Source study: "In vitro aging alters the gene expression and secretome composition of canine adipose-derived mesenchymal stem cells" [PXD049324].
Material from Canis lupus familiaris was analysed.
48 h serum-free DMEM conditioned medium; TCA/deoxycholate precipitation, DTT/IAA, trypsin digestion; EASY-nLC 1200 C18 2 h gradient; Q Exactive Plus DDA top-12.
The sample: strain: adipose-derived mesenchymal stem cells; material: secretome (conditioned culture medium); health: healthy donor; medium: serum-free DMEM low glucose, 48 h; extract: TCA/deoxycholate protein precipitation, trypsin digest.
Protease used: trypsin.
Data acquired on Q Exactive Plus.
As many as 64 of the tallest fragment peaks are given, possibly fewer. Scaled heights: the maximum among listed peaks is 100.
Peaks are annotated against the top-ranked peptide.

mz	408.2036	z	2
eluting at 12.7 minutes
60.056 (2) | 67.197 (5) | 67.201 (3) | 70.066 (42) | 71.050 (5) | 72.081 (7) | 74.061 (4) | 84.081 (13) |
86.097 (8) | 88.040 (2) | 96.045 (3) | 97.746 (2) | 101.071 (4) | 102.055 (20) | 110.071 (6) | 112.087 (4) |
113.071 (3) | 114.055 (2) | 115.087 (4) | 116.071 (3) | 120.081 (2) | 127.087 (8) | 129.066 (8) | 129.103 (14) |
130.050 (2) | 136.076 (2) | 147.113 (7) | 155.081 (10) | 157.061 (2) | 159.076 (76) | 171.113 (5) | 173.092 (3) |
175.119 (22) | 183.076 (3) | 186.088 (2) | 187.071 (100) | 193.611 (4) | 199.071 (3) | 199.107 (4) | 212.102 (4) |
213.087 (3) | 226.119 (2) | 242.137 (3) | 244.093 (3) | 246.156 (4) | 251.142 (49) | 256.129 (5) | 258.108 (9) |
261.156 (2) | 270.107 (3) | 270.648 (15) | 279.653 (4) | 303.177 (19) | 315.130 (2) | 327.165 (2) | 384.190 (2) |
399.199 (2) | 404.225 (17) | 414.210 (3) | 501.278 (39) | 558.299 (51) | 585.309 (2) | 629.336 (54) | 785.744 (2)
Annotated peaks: y1 +R = 175.119; y2 +A = 246.156; y3 +G = 303.177; y4 +T = 404.225; y5 +P = 501.278; y5++ = 251.142; y6 +G = 558.299; y6++ = 279.653; y7 +A = 629.336; b2 +GE = 187.071; b3 +A = 258.108; b4 +G = 315.130; y4-H2O++ = 193.611; y5-H2O++ = 242.137; y6-H2O++ = 270.648; a2 = 159.076; p-H2O++ = 399.199; internal AG-CO = 101.071; internal GP-CO = 127.087; internal AG = 129.066; internal GP = 155.081; internal PT-CO = 171.113; internal PT = 199.107; internal AGP = 226.119; internal GPT = 256.129; internal AGPT = 327.165; imm P = 70.066; imm T = 74.061; imm E = 102.055; imm R-NH3 = 112.087
Proposed peptide: GEAGPTGAR
Probability correct: 99%
Modifications: none
Chemical formula: C32H54N12O13
Precursor mass error: -0.8 ppm
Matched intensity: 82%
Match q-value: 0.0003